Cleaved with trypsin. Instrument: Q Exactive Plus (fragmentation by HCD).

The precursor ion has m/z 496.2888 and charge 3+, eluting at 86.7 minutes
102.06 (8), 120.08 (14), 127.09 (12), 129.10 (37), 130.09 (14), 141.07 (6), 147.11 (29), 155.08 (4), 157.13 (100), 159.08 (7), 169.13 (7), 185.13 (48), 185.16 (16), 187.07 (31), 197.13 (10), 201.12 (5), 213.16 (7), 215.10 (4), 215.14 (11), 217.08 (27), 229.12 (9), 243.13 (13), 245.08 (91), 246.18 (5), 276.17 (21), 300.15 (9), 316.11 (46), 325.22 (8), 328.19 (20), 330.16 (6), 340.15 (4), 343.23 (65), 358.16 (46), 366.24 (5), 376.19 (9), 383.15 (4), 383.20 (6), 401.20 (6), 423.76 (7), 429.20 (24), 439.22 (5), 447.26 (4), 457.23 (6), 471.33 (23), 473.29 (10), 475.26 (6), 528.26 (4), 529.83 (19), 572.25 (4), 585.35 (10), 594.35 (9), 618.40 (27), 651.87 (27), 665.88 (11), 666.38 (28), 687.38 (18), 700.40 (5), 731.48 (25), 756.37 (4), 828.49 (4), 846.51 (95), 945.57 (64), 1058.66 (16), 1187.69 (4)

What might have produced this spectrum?
LADELVDLFKPVK [high, 99%]

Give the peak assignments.
* 102.06 = imm E
* 120.08 = imm F
* 129.10 = y1-H2O
* 130.09 = y1-NH3
* 147.11 = y1
* 157.13 = a2
* 159.08 = internal AD-CO
* 169.13 = internal PV-CO
* 185.13 = b2
* 185.16 = internal LV-CO
* 187.07 = internal AD
* 197.13 = internal PV
* 201.12 = internal DL-CO
* 213.16 = internal LV
* 215.10 = internal VD
* 215.14 = internal EL-CO
* 217.08 = internal DE-CO
* 229.12 = internal DL
* 243.13 = internal EL
* 245.08 = internal DE
* 246.18 = y2
* 276.17 = internal FK
* 300.15 = b3
* 316.11 = internal ADE
* 325.22 = y3-H2O
* 328.19 = internal LVD
* 340.15 = internal DEL-H2O
* 343.23 = y3
* 358.16 = internal DEL
* 366.24 = y6^2+
* 376.19 = internal DLF
* 401.20 = a4
* 423.76 = y7^2+
* 429.20 = b4
* 457.23 = internal DELV
* 471.33 = y4
* 473.29 = y8^2+
* 475.26 = internal VDLF
* 529.83 = y9^2+
* 585.35 = y10-H2O^2+
* 594.35 = y10^2+
* 618.40 = y5
* 651.87 = y11^2+
* 687.38 = y12^2+
* 731.48 = y6
* 756.37 = b7
* 828.49 = y7-H2O
* 846.51 = y7
* 945.57 = y8
* 1058.66 = y9

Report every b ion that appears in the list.
b2, b3, b4 and b7.

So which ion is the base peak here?
The peak at m/z 157.13 comes from a2, that is, the first 2 residues (LA), charge 1+, minus CO.